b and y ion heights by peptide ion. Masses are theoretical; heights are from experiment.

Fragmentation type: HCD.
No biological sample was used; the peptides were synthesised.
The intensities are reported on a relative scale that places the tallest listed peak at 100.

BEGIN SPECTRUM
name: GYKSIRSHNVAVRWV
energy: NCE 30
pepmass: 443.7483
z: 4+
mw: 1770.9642
n,m/z,Relative intensity,Annotation
1,118.086,3.0,y(1)
2,221.092,3.0,b(2)
3,304.166,2.0,y(2)
4,310.503,4.0,b(8)(3+)
5,348.518,45.0,b(9)(3+)
6,349.187,8.0,b(3)
7,353.206,2.0,b(6)(2+)
8,381.540,7.0,b(10)(3+)
9,405.219,2.0,b(11)(3+)
10,436.219,1.0,b(4)
11,460.267,17.0,y(3)
12,465.251,47.0,b(8)(2+)
13,475.269,2.0,y(12)(3+)
14,490.276,3.0,b(13)(3+)
15,517.967,10.0,y(13)(3+)
16,522.273,65.0,b(9)(2+)
17,549.303,2.0,b(5)
18,552.302,1.0,b(14)(3+)
19,559.335,49.0,y(4)
20,571.807,6.0,b(10)(2+)
21,607.325,4.0,b(11)(2+)
22,630.372,100.0,y(5)
23,668.883,1.0,y(11)(2+)
24,712.399,7.0,y(12)(2+)
25,729.441,9.0,y(6)
26,843.484,2.0,y(7)
END SPECTRUM

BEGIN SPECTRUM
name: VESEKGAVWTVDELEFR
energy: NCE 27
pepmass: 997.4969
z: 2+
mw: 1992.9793
n,m/z,Relative intensity,Annotation
1,175.119,9.0,y(1)
2,229.118,13.0,b(2)
3,316.150,9.0,b(3)
4,322.187,18.0,y(2)
5,445.193,13.0,b(4)
6,564.314,6.0,y(4)
7,573.288,10.0,b(5)
8,630.309,10.0,b(6)
9,693.357,24.0,y(5)
10,701.346,28.0,b(7)
11,775.404,43.0,y(13)(2+)
12,800.415,48.0,b(8)
13,808.384,17.0,y(6)
14,839.925,11.0,y(14)(2+)
15,883.441,60.0,y(15)(2+)
16,907.452,14.0,y(7)
17,947.963,19.0,y(16)(2+)
18,986.494,14.0,b(9)
19,1008.500,44.0,y(8)
20,1087.542,5.0,b(10)
21,1186.610,7.0,b(11)
22,1194.579,100.0,y(9)
23,1293.647,48.0,y(10)
24,1301.637,10.0,b(12)
25,1364.684,22.0,y(11)
26,1421.706,97.0,y(12)
27,1549.801,12.0,y(13)
28,1672.807,5.0,b(15)
END SPECTRUM

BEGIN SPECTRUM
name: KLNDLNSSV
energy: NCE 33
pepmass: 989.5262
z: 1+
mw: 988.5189
n,m/z,Relative intensity,Annotation
1,356.229,44.0,b(3)
2,471.256,100.0,b(4)
3,584.340,73.0,b(5)
4,698.383,34.0,b(6)
5,785.415,28.0,b(7)
6,872.447,24.0,b(8)
END SPECTRUM

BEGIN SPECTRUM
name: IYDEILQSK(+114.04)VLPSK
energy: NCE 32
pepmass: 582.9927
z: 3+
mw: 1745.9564
n,m/z,Relative intensity,Annotation
1,147.113,11.0,y(1)
2,234.145,12.0,y(2)
3,277.155,13.0,b(2)
4,331.198,100.0,y(3)
5,392.182,7.0,b(3)
6,393.248,1.0,y(6)(2+)
7,436.764,3.0,y(7)(2+)
8,444.282,29.0,y(4)
9,500.793,2.0,y(8)(2+)
10,521.224,23.0,b(4)
11,543.350,14.0,y(5)
12,557.335,8.0,y(9)(2+)
13,613.877,3.0,y(10)(2+)
14,634.308,10.0,b(5)
15,678.398,2.0,y(11)(2+)
16,735.912,6.0,y(12)(2+)
17,747.392,2.0,b(6)
18,785.488,8.0,y(6)
19,817.443,6.0,y(13)(2+)
20,872.520,33.0,y(7)
21,875.451,2.0,b(7)
22,1000.579,28.0,y(8)
23,1113.663,26.0,y(9)
24,1226.747,5.0,y(10)
25,1303.689,4.0,b(10)
26,1355.789,1.0,y(11)
END SPECTRUM

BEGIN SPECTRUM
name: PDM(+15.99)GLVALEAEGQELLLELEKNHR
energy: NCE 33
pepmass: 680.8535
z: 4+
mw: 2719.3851
n,m/z,Relative intensity,Annotation
1,175.119,27.0,y(1)
2,213.087,8.0,b(2)
3,312.178,17.0,y(2)
4,360.122,11.0,b(3)
5,426.221,15.0,y(3)
6,519.788,15.0,y(8)(2+)
7,530.228,33.0,b(5)
8,576.330,19.0,y(9)(2+)
9,629.296,61.0,b(6)
10,632.872,20.0,y(10)(2+)
11,683.358,13.0,y(5)
12,697.394,31.0,y(11)(2+)
13,700.333,100.0,b(7)
14,761.423,10.0,y(12)(2+)
15,789.934,79.0,y(13)(2+)
16,796.442,21.0,y(6)
17,813.417,51.0,b(8)
18,854.455,47.0,y(14)(2+)
19,889.973,57.0,y(15)(2+)
20,925.485,31.0,y(7)
21,942.460,24.0,b(9)
22,954.495,29.0,y(16)(2+)
23,1011.037,8.0,y(17)(2+)
24,1013.497,8.0,b(10)
25,1038.569,46.0,y(8)
26,1046.555,7.0,y(18)(2+)
27,1151.653,33.0,y(9)
28,1152.632,15.0,y(20)(2+)
29,1264.737,14.0,y(10)
30,1393.780,6.0,y(11)
END SPECTRUM

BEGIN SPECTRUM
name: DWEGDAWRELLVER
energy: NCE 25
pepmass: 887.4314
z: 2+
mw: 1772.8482
n,m/z,Relative intensity,Annotation
1,175.119,15.0,y(1)
2,302.114,3.0,b(2)
3,304.162,2.0,y(2)
4,403.230,2.0,y(3)
5,516.314,1.0,y(4)
6,586.333,48.0,y(9)(2+)
7,629.398,4.0,y(5)
8,643.846,3.0,y(10)(2+)
9,672.357,19.0,y(11)(2+)
10,736.878,3.0,y(12)(2+)
11,758.441,3.0,y(6)
12,829.918,100.0,y(13)(2+)
13,1016.422,1.0,b(8)
14,1145.465,2.0,b(9)
15,1258.549,2.0,b(10)
16,1371.633,2.0,b(11)
17,1470.701,2.0,b(12)
18,1599.744,6.0,b(13)
END SPECTRUM

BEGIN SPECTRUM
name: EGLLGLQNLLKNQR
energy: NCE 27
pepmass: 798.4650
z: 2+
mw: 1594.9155
n,m/z,Relative intensity,Annotation
1,175.119,17.0,y(1)
2,187.071,18.0,b(2)
3,300.155,54.0,b(3)
4,303.178,14.0,y(2)
5,413.239,8.0,b(4)
6,417.220,37.0,y(3)
7,470.261,14.0,b(5)
8,545.315,30.0,y(4)
9,563.838,14.0,y(9)(2+)
10,583.345,8.0,b(6)
11,592.349,55.0,y(10)(2+)
12,648.891,73.0,y(11)(2+)
13,658.399,31.0,y(5)
14,705.433,21.0,y(12)(2+)
15,711.404,8.0,b(7)
16,733.944,26.0,y(13)(2+)
17,771.484,13.0,y(6)
18,885.526,56.0,y(7)
19,938.531,14.0,b(9)
20,1013.585,72.0,y(8)
21,1126.669,18.0,y(9)
22,1183.691,100.0,y(10)
23,1296.775,13.0,y(11)
END SPECTRUM

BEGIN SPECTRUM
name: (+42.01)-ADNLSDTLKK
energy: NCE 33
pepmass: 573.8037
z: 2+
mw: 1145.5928
n,m/z,Relative intensity,Annotation
1,147.113,26.0,y(1)
2,275.208,28.0,y(2)
3,343.125,35.0,b(3)
4,388.292,7.0,y(3)
5,402.745,8.0,y(7)(2+)
6,456.209,15.0,b(4)
7,459.766,21.0,y(8)(2+)
8,489.340,21.0,y(4)
9,517.280,61.0,y(9)(2+)
10,604.366,22.0,y(5)
11,691.398,100.0,y(6)
12,804.483,67.0,y(7)
13,918.525,8.0,y(8)
14,1033.552,20.0,y(9)
END SPECTRUM

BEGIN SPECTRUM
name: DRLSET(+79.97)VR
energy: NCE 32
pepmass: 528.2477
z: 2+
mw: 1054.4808
n,m/z,Relative intensity,Annotation
1,175.119,63.0,y(1)
2,272.135,15.0,b(2)
3,274.187,100.0,y(2)
4,385.219,3.0,b(3)
5,472.251,5.0,b(4)
6,601.294,25.0,b(5)
7,671.276,6.0,y(5)
END SPECTRUM

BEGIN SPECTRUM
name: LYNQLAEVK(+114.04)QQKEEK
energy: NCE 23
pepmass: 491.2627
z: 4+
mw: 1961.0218
n,m/z,Relative intensity,Annotation
1,147.113,6.0,y(1)
2,277.155,11.0,b(2)
3,377.544,4.0,y(8)(3+)
4,391.198,6.0,b(3)
5,444.237,8.0,y(10)(3+)
6,516.278,10.0,y(7)(2+)
7,519.256,45.0,b(4)
8,562.632,26.0,y(13)(3+)
9,562.965,26.0,b(13)(3+)
10,565.812,36.0,y(8)(2+)
11,616.987,33.0,y(14)(3+)
12,630.333,82.0,y(9)(2+)
13,632.340,21.0,b(5)
14,665.852,100.0,y(10)(2+)
15,722.394,30.0,y(11)(2+)
16,786.423,6.0,y(12)(2+)
17,843.444,5.0,y(13)(2+)
END SPECTRUM

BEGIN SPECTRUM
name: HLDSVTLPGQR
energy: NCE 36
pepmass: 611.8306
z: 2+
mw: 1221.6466
n,m/z,Relative intensity,Annotation
1,175.119,12.0,y(1)
2,251.150,63.0,b(2)
3,360.199,2.0,y(3)
4,366.177,9.0,b(3)
5,453.209,4.0,b(4)
6,457.252,27.0,y(4)
7,552.278,2.0,b(5)
8,570.336,8.0,y(5)
9,653.325,2.0,b(6)
10,671.383,25.0,y(6)
11,766.409,1.0,b(7)
12,770.452,9.0,y(7)
13,857.484,46.0,y(8)
14,972.511,100.0,y(9)
15,1085.595,43.0,y(10)
END SPECTRUM

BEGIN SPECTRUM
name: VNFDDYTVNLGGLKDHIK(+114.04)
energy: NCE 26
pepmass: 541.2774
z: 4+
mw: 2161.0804
n,m/z,Relative intensity,Annotation
1,214.119,33.0,b(2)
2,261.156,15.0,y(1)
3,361.187,5.0,b(3)
4,374.240,8.0,y(2)
5,403.563,3.0,y(10)(3+)
6,434.256,2.0,y(6)(2+)
7,436.586,4.0,y(11)(3+)
8,462.767,7.0,y(7)(2+)
9,470.268,5.0,y(12)(3+)
10,476.214,3.0,b(4)
11,491.277,36.0,y(8)(2+)
12,511.299,3.0,y(3)
13,524.623,3.0,y(13)(3+)
14,547.819,21.0,y(9)(2+)
15,591.241,25.0,b(5)
16,604.841,100.0,y(10)(2+)
17,650.330,12.0,y(16)(3+)
18,654.375,82.0,y(11)(2+)
19,704.899,70.0,y(12)(2+)
20,754.304,12.0,b(6)
21,754.421,4.0,y(5)
22,786.431,18.0,y(13)(2+)
23,843.944,25.0,y(14)(2+)
24,855.352,8.0,b(7)
25,901.458,23.0,y(15)(2+)
26,924.526,3.0,y(7)
27,974.992,3.0,y(16)(2+)
28,981.548,10.0,y(8)
29,1094.632,2.0,y(9)
END SPECTRUM

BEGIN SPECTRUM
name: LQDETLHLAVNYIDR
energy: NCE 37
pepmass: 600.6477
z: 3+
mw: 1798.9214
n,m/z,Relative intensity,Annotation
1,175.119,56.0,y(1)
2,242.150,21.0,b(2)
3,290.146,8.0,y(2)
4,357.177,3.0,b(3)
5,403.230,9.0,y(3)
6,419.209,3.0,b(7)(2+)
7,550.796,26.0,y(9)(2+)
8,566.293,12.0,y(4)
9,587.267,2.0,b(5)
10,607.338,3.0,y(10)(2+)
11,680.336,31.0,y(5)
12,722.383,2.0,y(12)(2+)
13,779.405,33.0,y(6)
14,779.897,11.0,y(13)(2+)
15,837.410,3.0,b(7)
16,843.926,2.0,y(14)(2+)
17,850.442,100.0,y(7)
18,963.526,78.0,y(8)
19,1021.531,2.0,b(9)
20,1100.585,43.0,y(9)
21,1213.669,7.0,y(10)
22,1314.716,3.0,y(11)
END SPECTRUM